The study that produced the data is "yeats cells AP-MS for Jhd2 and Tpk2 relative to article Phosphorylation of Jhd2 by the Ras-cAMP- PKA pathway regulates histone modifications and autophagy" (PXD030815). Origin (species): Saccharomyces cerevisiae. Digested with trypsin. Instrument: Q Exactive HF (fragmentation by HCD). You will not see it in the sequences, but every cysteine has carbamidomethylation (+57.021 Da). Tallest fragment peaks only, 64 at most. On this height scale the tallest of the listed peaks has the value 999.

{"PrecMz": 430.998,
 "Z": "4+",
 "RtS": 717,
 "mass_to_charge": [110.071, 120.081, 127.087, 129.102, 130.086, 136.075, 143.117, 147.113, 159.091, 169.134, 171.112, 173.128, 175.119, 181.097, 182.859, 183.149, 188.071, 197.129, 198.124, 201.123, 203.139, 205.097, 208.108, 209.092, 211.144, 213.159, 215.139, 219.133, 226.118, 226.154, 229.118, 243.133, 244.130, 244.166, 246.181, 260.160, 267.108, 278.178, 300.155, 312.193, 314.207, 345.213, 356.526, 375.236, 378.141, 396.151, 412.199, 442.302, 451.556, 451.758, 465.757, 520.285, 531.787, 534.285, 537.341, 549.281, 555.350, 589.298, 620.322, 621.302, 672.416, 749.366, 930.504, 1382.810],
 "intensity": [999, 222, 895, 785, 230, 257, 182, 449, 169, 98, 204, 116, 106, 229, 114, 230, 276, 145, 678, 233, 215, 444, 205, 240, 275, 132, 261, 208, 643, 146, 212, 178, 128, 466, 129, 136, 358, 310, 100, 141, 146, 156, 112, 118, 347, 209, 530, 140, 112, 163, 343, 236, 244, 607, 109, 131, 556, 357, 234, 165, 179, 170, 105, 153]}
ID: HEEPKPLVHVPLTPK
Est. probability: 0.99
Modified residues: none
Chemical formula: C80H129N21O21
Theoretical neutral mass: 1719.9672 Da
Share of listed intensity explained: 39%
Bond coverage: 9 of 14
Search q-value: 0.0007
Protein: Phosphoribosylformylglycinamidine synthase (ADE6, P38972)
Precursor neutral mass: 1719.963 Da
Peptide ends: one end was not made by the enzyme
Order not fixed by the main ion series: H1-E2, P4-K5, P6-V8, P11-L12
Labelled peaks: 110.071 = imm. H, 129.102 = y1-H2O, 534.285 = b9^2+, 555.350 = y5, 244.166 = y2, 147.113 = y1, 267.108 = b2, 378.141 = b3-H2O, 465.757 = b8^2+, 278.178 = y5^2+, 130.086 = y1-NH3, 396.151 = b3, 672.416 = int PKPLVH, 621.302 = b5, 345.213 = y3, 226.154 = y2-H2O, 312.193 = int PLT, 356.526 = b9^3+, 537.341 = y5-H2O, 930.504 = b8